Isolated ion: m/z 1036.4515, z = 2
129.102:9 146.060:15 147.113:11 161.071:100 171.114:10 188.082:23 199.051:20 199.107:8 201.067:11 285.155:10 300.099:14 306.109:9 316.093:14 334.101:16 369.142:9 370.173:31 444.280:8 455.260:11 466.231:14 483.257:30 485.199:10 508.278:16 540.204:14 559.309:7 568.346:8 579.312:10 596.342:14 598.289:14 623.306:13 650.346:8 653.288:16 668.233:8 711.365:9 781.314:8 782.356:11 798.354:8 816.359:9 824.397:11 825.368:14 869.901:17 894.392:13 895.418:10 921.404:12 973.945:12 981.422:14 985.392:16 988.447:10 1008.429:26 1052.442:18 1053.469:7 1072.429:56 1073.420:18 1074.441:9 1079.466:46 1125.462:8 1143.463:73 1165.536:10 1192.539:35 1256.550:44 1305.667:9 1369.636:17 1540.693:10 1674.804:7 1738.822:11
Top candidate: W[Dioxidation]DPTGNLLASC[Carbamidomethyl]SDDM[Oxidation]TLK (fairly confident)
Theoretical neutral mass: 2070.8874 Da; Mass error: +0.5 ppm; Intensity explained: 49%; Protein: F-box-like/WD repeat-containing protein TBL1XR1 (Tbl1xr1, Q8BHJ5); Location: 357-374; Taxon: Mus musculus; Neutral mass: 2070.888 Da; Order not shown by the fragments: W1-D2, P3-T4, G5-N6, S12-D13, M15-L17
Annotated peaks:
mz,ion
1143.463,y10
1072.429,y9
1079.466,y10-CH4SO
1256.550,y11
370.173,internal-PTGN
483.257,internal-PTGNL
1008.429,y9-CH4SO
869.901,y16^2
1369.636,y12
985.392,y8
334.101,b2
508.278,y4
825.368,y7
596.342,internal-PTGNLL
316.093,b2-H2O
623.306,y5
147.113,y1
285.155,internal-GNL
1540.693,y14
306.109,a2
816.359,b7
129.102,y1-H2O
1125.462,y10-H2O
444.280,y4-CH4SO
1674.804,y16-CH4SO
559.309,y5-CH4SO

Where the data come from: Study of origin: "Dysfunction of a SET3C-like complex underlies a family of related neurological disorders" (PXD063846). Sample source (organism): Mus musculus. The study asks how neurodevelopmental disorder genes TBLR1, ANKRD11 and SETD5 assemble with the NCoR corepressor into a SET3C-like complex, and whether pathogenic missense mutations disrupt it. Tagged wild-type or mutant baits (TBLR1-mCherry in TBLR1-null Flp-In T-REx 293 cells, EGFP-ANKRD11, EGFP-SETD5) were immunoprecipitated in triplicate transfections and co-purifying proteins were identified by mass spectrometry. Sample conditions: strain: Flp-In T-REx 293; material: cells; genotype: TBLR1 knockout; treatment: bait: wild-type TBLR1-mCherry. enzyme=trypsin. MS/MS fragmentation: HCD.